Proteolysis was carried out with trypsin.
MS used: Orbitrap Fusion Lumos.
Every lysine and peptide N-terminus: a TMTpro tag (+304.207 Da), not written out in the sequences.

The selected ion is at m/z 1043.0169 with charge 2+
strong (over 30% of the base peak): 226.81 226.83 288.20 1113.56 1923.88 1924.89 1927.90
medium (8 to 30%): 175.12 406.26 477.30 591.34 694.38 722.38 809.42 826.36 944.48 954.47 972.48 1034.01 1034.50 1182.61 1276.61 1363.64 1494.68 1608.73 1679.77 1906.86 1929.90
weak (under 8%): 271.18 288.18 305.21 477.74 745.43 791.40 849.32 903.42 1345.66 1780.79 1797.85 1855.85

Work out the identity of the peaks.
y1 = 175.12; y2 = 288.20; y7 = 903.42; y9 = 1113.56; y10 = 1276.61; y11 = 1363.64; y12 = 1494.68; y13 = 1608.73; y14 = 1679.77; b1 = 406.26; b2 = 477.30; b3 = 591.34; b4 = 722.38; b5 = 809.42; b6 = 972.48; b8 = 1182.61; b9 = 1345.66; y2-NH3 = 271.18; b5-H2O = 791.40; b6-H2O = 954.47; b13-NH3 = 1780.79; a4 = 694.38; a6 = 944.48; prec-H2O++ = 1034.01; prec-NH3++ = 1034.50; tag ion = 305.21

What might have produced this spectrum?
TANMSYPIYSSYDIR (confidence 0.99)

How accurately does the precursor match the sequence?
-0.8 ppm, based on a calculated m/z of 1043.0177.

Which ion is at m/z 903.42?
m/z 903.42, ion y7, the last 7 residues (YSSYDIR), charge 1+.

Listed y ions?
y1, y2, y7, y9, y10, y11, y12, y13 and y14.